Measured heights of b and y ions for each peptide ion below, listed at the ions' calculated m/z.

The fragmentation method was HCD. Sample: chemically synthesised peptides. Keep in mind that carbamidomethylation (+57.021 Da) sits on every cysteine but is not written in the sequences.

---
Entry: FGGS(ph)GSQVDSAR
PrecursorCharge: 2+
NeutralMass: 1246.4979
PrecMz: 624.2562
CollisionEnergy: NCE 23
masses: [175.119, 205.097, 246.156, 262.119, 333.188, 448.215, 522.211, 547.283, 550.722, 675.342, 762.374, 800.297, 819.396, 915.324, 986.394, 1100.437]
heights: [22, 25, 21, 25, 61, 100, 27, 53, 45, 65, 40, 13, 66, 40, 22, 17]
annotation: ["y1+", "b2+", "y2+", "b3+", "y3+", "y4+", "y10++", "y5+", "y11++", "y6+", "y7+", "b8+", "y8+", "b9+", "y9+", "y11+"]

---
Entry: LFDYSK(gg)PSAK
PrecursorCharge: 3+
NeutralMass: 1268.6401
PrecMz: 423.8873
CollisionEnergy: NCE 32
masses: [147.113, 201.621, 218.150, 261.160, 305.182, 366.206, 376.187, 402.235, 447.738, 539.250, 644.373, 731.405, 894.468, 1009.495]
heights: [14, 8, 12, 10, 16, 3, 15, 100, 4, 1, 10, 28, 9, 7]
annotation: ["y1+", "y4++", "y2+", "b2+", "y3+", "y6++", "b3+", "y4+", "y7++", "b4+", "y5+", "y6+", "y7+", "y8+"]

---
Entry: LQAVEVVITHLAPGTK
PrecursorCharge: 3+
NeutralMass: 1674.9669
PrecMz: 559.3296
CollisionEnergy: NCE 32
masses: [147.113, 242.150, 248.160, 305.182, 313.187, 362.211, 402.235, 412.255, 412.735, 469.277, 473.272, 518.811, 541.298, 545.816, 568.345, 586.356, 632.867, 640.366, 682.401, 717.919, 723.415, 781.949, 824.462, 937.547, 1036.615, 1135.683, 1264.726]
heights: [13, 100, 5, 5, 30, 11, 92, 3, 14, 16, 35, 30, 2, 1, 34, 24, 42, 3, 25, 60, 33, 7, 59, 63, 45, 16, 13]
annotation: ["y1+", "b2+", "y2+", "y3+", "b3+", "y7++", "y4+", "b4+", "y8++", "y9++", "y5+", "y10++", "b5+", "b10++", "y11++", "y6+", "y12++", "b6+", "y13++", "y14++", "y7+", "y15++", "y8+", "y9+", "y10+", "y11+", "y12+"]

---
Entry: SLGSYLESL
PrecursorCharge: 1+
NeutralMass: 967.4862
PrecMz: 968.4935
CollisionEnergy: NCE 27
masses: [132.102, 201.123, 219.134, 258.145, 345.177, 348.177, 461.261, 508.240, 621.324, 624.324, 711.356, 750.367, 768.377, 837.399, 881.461]
heights: [4, 20, 31, 19, 35, 19, 30, 93, 81, 28, 7, 100, 19, 41, 6]
annotation: ["y1+", "b2+", "y2+", "b3+", "b4+", "y3+", "y4+", "b5+", "b6+", "y5+", "y6+", "b7+", "y7+", "b8+", "y8+"]

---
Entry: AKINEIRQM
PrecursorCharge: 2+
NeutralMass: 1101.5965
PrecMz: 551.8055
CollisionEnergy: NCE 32
masses: [150.058, 200.139, 278.117, 313.223, 413.251, 427.266, 434.218, 477.280, 516.287, 547.302, 556.309, 669.393, 676.345, 790.388, 825.494, 903.472]
heights: [1, 37, 2, 14, 2, 1, 10, 2, 20, 26, 2, 1, 16, 83, 2, 100]
annotation: ["y1+", "b2+", "y2+", "b3+", "b7++", "b4+", "y3+", "b8++", "y8++", "y4+", "b5+", "b6+", "y5+", "y6+", "b7+", "y7+"]

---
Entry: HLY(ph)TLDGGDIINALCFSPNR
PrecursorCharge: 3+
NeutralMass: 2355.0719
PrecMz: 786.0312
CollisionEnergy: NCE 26
masses: [175.119, 289.162, 386.215, 390.677, 440.684, 447.219, 469.194, 473.247, 494.180, 526.708, 539.759, 583.250, 596.301, 620.315, 639.792, 696.813, 708.312, 732.332, 780.346, 788.874, 823.339, 880.360, 893.430, 937.382, 964.467, 1052.408, 1078.510, 1165.493, 1191.594, 1278.577, 1392.620, 1463.657, 1576.741]
heights: [3, 2, 40, 7, 2, 5, 2, 48, 2, 12, 5, 24, 4, 48, 20, 8, 14, 100, 100, 4, 19, 3, 58, 5, 31, 92, 76, 69, 22, 20, 4, 6, 3]
annotation: ["y1+", "y2+", "y3+", "y6++", "b7++", "y7++", "b8++", "y4+", "b3+", "b9++", "y9++", "b10++", "y10++", "y5+", "b11++", "b12++", "b5+", "b13++", "y6+", "b14++", "b6+", "b7+", "y7+", "b8+", "y8+", "b9+", "y9+", "b10+", "y10+", "b11+", "b12+", "b13+", "b14+"]

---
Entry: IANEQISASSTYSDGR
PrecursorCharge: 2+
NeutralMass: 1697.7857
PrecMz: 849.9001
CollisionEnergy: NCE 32
masses: [175.119, 185.128, 232.140, 299.171, 347.167, 428.214, 434.199, 556.273, 597.263, 669.357, 698.310, 785.342, 872.374, 943.412, 1030.444, 1143.528, 1271.586, 1400.629, 1514.672]
heights: [2, 10, 25, 13, 3, 13, 8, 15, 6, 3, 7, 13, 30, 24, 100, 41, 18, 5, 3]
annotation: ["y1+", "b2+", "y2+", "b3+", "y3+", "b4+", "y4+", "b5+", "y5+", "b6+", "y6+", "y7+", "y8+", "y9+", "y10+", "y11+", "y12+", "y13+", "y14+"]

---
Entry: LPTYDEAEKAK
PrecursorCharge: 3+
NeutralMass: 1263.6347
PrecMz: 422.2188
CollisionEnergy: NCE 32
masses: [147.113, 211.144, 218.150, 273.666, 338.187, 346.245, 395.701, 475.287, 524.253, 527.756, 546.325, 576.283, 590.282, 675.367, 790.394, 953.457, 1054.505]
heights: [31, 17, 37, 23, 6, 41, 8, 45, 5, 69, 58, 100, 14, 33, 87, 48, 33]
annotation: ["y1+", "b2+", "y2+", "y5++", "y6++", "y3+", "y7++", "y4+", "b9++", "y9++", "y5+", "y10++", "b5+", "y6+", "y7+", "y8+", "y9+"]

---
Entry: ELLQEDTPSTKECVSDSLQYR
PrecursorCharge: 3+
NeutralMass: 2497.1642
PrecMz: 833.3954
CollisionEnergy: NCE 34
masses: [175.119, 243.134, 338.182, 356.218, 466.241, 484.277, 579.325, 613.319, 666.357, 692.830, 743.354, 766.351, 781.384, 786.870, 835.396, 868.416, 885.920, 943.433, 967.484, 1007.955, 1071.984, 1127.515, 1128.526, 1256.558, 1384.653, 1485.700, 1572.732, 1669.785, 1770.833]
heights: [24, 90, 8, 10, 18, 4, 12, 3, 95, 18, 17, 2, 28, 11, 80, 100, 30, 12, 36, 19, 8, 61, 35, 73, 23, 11, 10, 16, 2]
annotation: ["y1+", "b2+", "y2+", "b3+", "y3+", "b4+", "y4+", "b5+", "y5+", "y11++", "y12++", "b13++", "y6+", "y13++", "y14++", "y7+", "y15++", "y16++", "y8+", "y17++", "y18++", "y9+", "y19++", "y10+", "y11+", "y12+", "y13+", "y14+", "y15+"]

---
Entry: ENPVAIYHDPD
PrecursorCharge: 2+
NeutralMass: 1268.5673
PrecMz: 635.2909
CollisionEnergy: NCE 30
masses: [231.098, 244.093, 341.146, 346.124, 440.214, 483.183, 511.251, 513.748, 624.335, 646.247, 759.331, 830.368, 929.436, 1026.489, 1039.484]
heights: [58, 54, 13, 19, 7, 41, 10, 100, 5, 51, 36, 94, 18, 49, 4]
annotation: ["y2+", "b2+", "b3+", "y3+", "b4+", "y4+", "b5+", "y9++", "b6+", "y5+", "y6+", "y7+", "y8+", "y9+", "b9+"]

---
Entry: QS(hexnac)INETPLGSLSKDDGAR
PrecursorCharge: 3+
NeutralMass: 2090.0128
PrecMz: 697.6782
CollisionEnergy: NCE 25
masses: [303.178, 374.683, 418.204, 503.252, 533.231, 608.320, 658.844, 723.365, 748.358, 780.387, 836.929, 837.415, 861.442, 923.439, 948.474, 1005.496, 1118.580, 1215.633, 1316.680, 1445.723, 1559.766]
heights: [46, 3, 23, 9, 11, 100, 76, 31, 12, 78, 62, 36, 5, 4, 4, 16, 4, 64, 15, 3, 4]
annotation: ["y3+", "y7++", "y4+", "y10++", "y5+", "y12++", "y13++", "y14++", "y7+", "y15++", "y16++", "b14++", "y8+", "b16++", "y9+", "y10+", "y11+", "y12+", "y13+", "y14+", "y15+"]

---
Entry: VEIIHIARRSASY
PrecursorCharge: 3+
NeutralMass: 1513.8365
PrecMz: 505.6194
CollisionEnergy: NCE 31
masses: [229.118, 342.202, 462.257, 530.786, 587.328, 643.870, 708.391]
heights: [21, 2, 2, 18, 31, 100, 78]
annotation: ["b2+", "b3+", "y8++", "y9++", "y10++", "y11++", "y12++"]

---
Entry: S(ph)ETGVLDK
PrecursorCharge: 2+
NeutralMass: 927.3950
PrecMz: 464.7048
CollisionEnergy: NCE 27
masses: [147.113, 262.140, 297.048, 375.224, 398.096, 474.292, 531.314, 632.361]
heights: [80, 73, 7, 60, 4, 18, 54, 100]
annotation: ["y1+", "y2+", "b2+", "y3+", "b3+", "y4+", "y5+", "y6+"]

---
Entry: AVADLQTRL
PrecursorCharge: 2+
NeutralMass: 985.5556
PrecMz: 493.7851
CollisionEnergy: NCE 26
masses: [171.113, 242.150, 288.203, 315.700, 357.177, 389.251, 408.732, 428.238, 458.267, 470.261, 517.309, 630.393, 745.420, 816.457]
heights: [49, 9, 3, 4, 6, 10, 4, 2, 3, 2, 21, 19, 29, 100]
annotation: ["b2+", "b3+", "y2+", "y5++", "b4+", "y3+", "y7++", "b8++", "y8++", "b5+", "y4+", "y5+", "y6+", "y7+"]